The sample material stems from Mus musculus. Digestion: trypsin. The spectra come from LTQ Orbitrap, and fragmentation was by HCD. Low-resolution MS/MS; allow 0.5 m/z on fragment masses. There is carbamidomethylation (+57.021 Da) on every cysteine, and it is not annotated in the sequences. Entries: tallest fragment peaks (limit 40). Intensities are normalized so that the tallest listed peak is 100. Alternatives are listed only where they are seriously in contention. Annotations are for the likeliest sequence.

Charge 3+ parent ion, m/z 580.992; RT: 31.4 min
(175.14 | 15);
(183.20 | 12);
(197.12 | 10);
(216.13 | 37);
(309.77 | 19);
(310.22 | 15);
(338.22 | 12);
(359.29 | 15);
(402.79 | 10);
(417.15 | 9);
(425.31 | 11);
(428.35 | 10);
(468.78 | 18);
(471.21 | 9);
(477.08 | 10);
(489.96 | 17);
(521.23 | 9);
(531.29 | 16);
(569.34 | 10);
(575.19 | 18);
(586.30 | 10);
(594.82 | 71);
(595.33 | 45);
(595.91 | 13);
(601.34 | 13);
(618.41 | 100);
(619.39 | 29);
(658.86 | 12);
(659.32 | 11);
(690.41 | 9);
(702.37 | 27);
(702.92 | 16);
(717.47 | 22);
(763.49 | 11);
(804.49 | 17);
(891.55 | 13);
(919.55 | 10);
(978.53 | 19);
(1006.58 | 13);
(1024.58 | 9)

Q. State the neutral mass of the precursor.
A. 1739.954 Da = 3 × (m/z − 1.00728).

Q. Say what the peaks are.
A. y1+ at 175.14; a2+ at 197.12; y5++ at 309.77; a3+ at 310.22; b3+ at 338.22; y7++ at 402.79; b4+ at 425.31; y9++ at 489.96; y4+ at 531.29; precursor-H2O+++ at 575.19; y11++ at 594.82; y5-NH3+ at 601.34; y5+ at 618.41; y5+ isotope at 619.39; y12++ at 658.86; y13++ at 702.37; y6+ at 717.47; b7+ at 763.49; y7+ at 804.49; y8+ at 891.55; b9-H2O+ at 919.55; y9+ at 978.53; b10-H2O+ at 1006.58; b10+ at 1024.58

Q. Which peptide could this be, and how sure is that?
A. (pyro)-QLISKPLSSSVSNNKR (0.99)

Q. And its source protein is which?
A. YTH domain-containing protein 1 (Ythdc1, E9Q5K9), residues 68 to 83.

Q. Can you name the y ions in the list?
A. y1, y4, y5, y6, y7, y8, y9, y11, y12 and y13.

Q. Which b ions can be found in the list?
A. b3, b4, b7 and b10.

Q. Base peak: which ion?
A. m/z 618.41 is due to y5+, that is, the last 5 residues (SNNKR), charge 1+.